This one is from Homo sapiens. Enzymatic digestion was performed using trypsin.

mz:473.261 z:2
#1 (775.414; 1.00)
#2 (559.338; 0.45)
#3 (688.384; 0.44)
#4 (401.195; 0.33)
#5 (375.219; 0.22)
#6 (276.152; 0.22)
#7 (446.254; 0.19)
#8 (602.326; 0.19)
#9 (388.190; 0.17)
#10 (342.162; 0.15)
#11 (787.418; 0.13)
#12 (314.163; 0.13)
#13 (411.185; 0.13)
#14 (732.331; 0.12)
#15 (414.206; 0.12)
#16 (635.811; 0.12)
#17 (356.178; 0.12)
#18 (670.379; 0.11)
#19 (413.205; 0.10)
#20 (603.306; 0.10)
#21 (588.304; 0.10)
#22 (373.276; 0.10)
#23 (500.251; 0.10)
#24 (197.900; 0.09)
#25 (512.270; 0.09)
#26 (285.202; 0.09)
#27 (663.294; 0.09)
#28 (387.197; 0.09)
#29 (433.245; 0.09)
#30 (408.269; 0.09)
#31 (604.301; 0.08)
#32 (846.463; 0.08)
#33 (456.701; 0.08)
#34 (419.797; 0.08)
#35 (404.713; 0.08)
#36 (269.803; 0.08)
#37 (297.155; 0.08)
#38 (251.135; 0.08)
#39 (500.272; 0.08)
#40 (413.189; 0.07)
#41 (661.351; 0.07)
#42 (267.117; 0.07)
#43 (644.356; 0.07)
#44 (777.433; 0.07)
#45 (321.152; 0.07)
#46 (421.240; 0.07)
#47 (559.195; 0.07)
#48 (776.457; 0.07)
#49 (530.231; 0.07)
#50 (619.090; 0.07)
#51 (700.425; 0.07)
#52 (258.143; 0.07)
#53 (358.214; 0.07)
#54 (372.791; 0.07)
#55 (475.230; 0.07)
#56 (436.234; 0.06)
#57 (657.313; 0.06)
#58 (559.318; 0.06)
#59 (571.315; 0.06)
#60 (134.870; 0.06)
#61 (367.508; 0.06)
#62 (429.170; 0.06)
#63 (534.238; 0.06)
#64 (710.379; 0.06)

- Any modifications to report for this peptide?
  Yes, record carbamidomethylation on the N-terminus.

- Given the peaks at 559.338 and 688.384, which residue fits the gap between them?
  Gap of 129.046 observed, consistent with residue mass 129.043 for glutamate (E).

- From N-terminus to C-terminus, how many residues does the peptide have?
  8 residues.

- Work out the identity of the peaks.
  y(2)+ = 276.152, y(3)+ = 375.219, y(4)+ = 446.254, y(5)+ = 559.338, y(6)+ = 688.384, y(7)+ = 775.414, b(2)+ = 258.143, b(4)+ = 500.272, b(5)+ = 571.315, b(6)+ = 670.379

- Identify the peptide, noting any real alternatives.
  [+57.0215]-LSELAVEK
ID confidence: strong